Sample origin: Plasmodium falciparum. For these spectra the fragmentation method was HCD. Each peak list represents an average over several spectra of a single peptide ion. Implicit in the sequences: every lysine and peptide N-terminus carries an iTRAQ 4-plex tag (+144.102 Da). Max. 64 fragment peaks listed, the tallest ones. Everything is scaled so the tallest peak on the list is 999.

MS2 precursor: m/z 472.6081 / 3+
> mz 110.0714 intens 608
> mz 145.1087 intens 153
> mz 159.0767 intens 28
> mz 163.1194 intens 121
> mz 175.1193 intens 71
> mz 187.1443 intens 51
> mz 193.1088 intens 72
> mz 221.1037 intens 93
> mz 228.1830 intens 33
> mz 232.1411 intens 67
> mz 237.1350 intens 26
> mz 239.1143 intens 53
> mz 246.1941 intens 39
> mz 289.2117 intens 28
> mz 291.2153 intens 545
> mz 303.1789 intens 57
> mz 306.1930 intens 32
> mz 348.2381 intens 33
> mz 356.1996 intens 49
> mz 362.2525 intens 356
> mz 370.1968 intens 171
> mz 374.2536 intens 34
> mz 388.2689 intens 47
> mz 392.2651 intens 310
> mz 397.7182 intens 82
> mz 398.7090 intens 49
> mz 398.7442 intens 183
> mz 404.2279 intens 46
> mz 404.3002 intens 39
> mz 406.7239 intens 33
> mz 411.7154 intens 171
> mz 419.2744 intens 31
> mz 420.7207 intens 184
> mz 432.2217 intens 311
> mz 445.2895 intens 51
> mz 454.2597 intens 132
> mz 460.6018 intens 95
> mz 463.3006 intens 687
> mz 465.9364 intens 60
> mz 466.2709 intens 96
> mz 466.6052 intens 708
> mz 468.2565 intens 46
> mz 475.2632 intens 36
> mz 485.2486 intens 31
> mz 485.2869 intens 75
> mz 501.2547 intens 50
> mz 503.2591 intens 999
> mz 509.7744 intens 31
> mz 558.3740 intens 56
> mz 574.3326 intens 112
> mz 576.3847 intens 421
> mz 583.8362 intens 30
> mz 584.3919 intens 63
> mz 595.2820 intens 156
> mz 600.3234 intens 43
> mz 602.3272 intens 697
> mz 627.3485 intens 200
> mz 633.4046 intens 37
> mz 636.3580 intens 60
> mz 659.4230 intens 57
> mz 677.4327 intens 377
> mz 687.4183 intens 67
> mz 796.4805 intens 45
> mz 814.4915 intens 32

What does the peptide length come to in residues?
The peptide has 11 residues.

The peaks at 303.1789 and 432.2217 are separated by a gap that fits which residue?
The gap comes to 129.0428. The residue that fits is glutamate (E), residue mass 129.0426.

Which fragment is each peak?
imm H = 110.0714, tag ion = 145.1087, int. HT-H2O = 221.1037, b1 = 232.1411, int. VH = 237.1350, int. HT = 239.1143, y1 = 291.2153, b2 = 303.1789, y2 = 362.2525, b6(2+) = 370.1968, y6-H2O(2+) = 398.7442, a3 = 404.2279, b7-H2O(2+) = 411.7154, b7(2+) = 420.7207, b3 = 432.2217, y3-H2O = 445.2895, y3 = 463.3006, prec-H2O(3+) = 466.6052, b8-H2O(2+) = 468.2565, a4 = 475.2632, b4-H2O = 485.2486, b4 = 503.2591, y4-H2O = 558.3740, a5 = 574.3326, y4 = 576.3847, y10-H2O(2+) = 583.8362, b5 = 602.3272, y5-H2O = 659.4230, y5 = 677.4327, y6-H2O = 796.4805, y6 = 814.4915

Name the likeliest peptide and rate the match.
SAEAVHTLTAK [near certain]